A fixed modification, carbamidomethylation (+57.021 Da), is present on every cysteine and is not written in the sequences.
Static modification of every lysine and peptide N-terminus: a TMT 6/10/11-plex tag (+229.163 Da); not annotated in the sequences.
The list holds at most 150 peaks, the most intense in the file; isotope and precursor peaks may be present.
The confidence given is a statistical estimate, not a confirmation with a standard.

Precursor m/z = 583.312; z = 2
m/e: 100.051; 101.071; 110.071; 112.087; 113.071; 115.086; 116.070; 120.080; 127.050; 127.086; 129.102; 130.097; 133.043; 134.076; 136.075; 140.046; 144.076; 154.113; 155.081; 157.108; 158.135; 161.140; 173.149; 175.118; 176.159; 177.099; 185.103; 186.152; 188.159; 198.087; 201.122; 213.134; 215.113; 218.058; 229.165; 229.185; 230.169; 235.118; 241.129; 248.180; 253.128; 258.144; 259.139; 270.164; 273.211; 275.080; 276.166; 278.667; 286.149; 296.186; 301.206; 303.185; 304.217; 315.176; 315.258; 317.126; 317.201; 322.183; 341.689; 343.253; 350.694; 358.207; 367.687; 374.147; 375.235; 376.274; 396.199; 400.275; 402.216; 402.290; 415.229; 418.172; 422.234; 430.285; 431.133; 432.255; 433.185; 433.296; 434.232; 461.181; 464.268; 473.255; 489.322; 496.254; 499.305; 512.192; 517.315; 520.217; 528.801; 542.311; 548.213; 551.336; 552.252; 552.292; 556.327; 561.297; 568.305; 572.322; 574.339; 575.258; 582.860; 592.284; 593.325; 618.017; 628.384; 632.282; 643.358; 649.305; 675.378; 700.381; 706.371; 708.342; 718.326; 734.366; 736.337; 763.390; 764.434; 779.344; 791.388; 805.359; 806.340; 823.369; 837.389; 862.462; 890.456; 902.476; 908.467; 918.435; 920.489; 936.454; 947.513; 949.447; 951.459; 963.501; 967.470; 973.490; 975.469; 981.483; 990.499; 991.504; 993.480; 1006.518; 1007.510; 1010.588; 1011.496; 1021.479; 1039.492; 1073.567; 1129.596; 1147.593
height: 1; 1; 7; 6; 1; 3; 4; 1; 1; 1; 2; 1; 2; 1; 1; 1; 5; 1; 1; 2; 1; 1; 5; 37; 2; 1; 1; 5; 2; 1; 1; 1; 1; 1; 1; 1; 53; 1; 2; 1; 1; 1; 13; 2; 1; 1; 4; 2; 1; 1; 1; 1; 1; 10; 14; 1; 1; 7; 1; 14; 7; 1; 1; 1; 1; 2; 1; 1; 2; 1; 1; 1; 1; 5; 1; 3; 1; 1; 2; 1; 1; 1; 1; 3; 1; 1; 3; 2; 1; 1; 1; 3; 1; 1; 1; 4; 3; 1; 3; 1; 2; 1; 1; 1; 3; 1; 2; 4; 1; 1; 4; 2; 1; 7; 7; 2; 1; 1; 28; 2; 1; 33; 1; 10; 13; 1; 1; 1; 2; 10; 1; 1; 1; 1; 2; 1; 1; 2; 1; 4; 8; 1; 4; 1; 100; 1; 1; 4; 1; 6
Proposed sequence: ISSGCGVTR [0.99]
Modified residues: only the fixed ones; Theoretical neutral mass: 1164.6124 Da; Cleavages seen: 8 of 8; Neutral mass: 1164.609 Da; Order not shown by the fragments: none
Matched peaks: 112.087 is immonium R-NH3, 133.043 is immonium C(cam), 157.108 is y1-H2O, 175.118 is y1, 230.169 is tag ion, 258.144 is internal GVT, 259.139 is y2-NH3, 275.080 is internal GCG, 276.166 is y2, 315.258 is a1, 317.126 is internal CGV, 343.253 is b1, 358.207 is y3-NH3, 374.147 is internal GCGV, 375.235 is y3, 402.290 is a2, 415.229 is y4-NH3, 418.172 is internal CGVT, 430.285 is b2, 432.255 is y4, 489.322 is a3, 499.305 is b3-H2O, 517.315 is b3, 556.327 is b4-H2O, 574.339 is b4, 575.258 is y5-NH3, 592.284 is y5, 632.282 is y6-NH3, 649.305 is y6, 706.371 is a5, 718.326 is y7-H2O, 734.366 is b5, 736.337 is y7, 763.390 is a6, 791.388 is b6, 805.359 is y8-H2O, 806.340 is y8-NH3, 823.369 is y8, 862.462 is a7, 890.456 is b7, 973.490 is b8-H2O, 991.504 is b8

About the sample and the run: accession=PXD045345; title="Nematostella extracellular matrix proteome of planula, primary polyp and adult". The sample analysed here came from Nematostella vectensis. The sample: material: decellularized mesoglea (extracellular matrix). enzyme=trypsin. Run on Q Exactive.